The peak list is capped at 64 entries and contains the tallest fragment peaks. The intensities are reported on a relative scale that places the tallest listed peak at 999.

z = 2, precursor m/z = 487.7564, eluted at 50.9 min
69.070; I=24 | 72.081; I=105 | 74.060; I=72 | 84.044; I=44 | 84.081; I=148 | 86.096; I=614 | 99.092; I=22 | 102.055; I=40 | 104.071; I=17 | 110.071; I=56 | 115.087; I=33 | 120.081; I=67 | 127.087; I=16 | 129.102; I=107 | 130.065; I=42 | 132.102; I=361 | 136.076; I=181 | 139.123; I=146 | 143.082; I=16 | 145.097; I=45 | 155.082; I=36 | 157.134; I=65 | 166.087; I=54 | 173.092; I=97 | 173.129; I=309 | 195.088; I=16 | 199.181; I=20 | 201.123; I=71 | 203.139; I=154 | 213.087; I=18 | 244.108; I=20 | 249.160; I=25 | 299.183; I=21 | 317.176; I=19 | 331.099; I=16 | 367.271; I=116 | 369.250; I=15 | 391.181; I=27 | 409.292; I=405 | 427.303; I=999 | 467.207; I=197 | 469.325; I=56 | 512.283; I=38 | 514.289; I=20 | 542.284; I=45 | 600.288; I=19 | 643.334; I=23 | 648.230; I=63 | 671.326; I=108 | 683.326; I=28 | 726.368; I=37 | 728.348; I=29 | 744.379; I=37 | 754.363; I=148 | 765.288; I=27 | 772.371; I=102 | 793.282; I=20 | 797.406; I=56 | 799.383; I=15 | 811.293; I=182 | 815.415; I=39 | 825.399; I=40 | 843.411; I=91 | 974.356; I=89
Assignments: 132.102 y1+, 203.139 y2+, 143.082 b2+, 299.183 b3+, 542.284 b5+, 671.326 b6+, 772.371 b7+, 843.411 b8+, 754.363 b7-H2O+, 825.399 b8-H2O+, 115.087 a2+, 514.289 a5+, 643.334 a6+, 744.379 a7+, 815.415 a8+, 74.060 T immonium, 84.044 E-H2O immonium, 86.096 L/I immonium, 102.055 E immonium
Suggested sequence: AARGWETAI
P(correct): 99%
Modifications: none
Chemical formula: C43H67N13O13
Calculated monoisotopic mass: 973.4981 Da
Explained intensity: 33%
Backbone bonds with an ion: 6 of 8
Neutral mass: 973.498 Da

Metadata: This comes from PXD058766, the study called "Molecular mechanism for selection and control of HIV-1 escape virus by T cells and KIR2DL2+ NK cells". The study's record names Homo sapiens and Human immunodeficiency virus 1. The sample: strain: CD4.221-C*12:02; material: B lymphoblastoid cells; treatment: HIV-1 NL4-3 PolV472A infection; genotype: virus Pol V472A mutant; time: 3 days post infection; extract: HLA class I peptides (W6/32 immunoprecipitation); fraction: even fraction pool. A protease was not used on the sample before the peptides were measured. For these measurements the instrument was Q Exactive HF.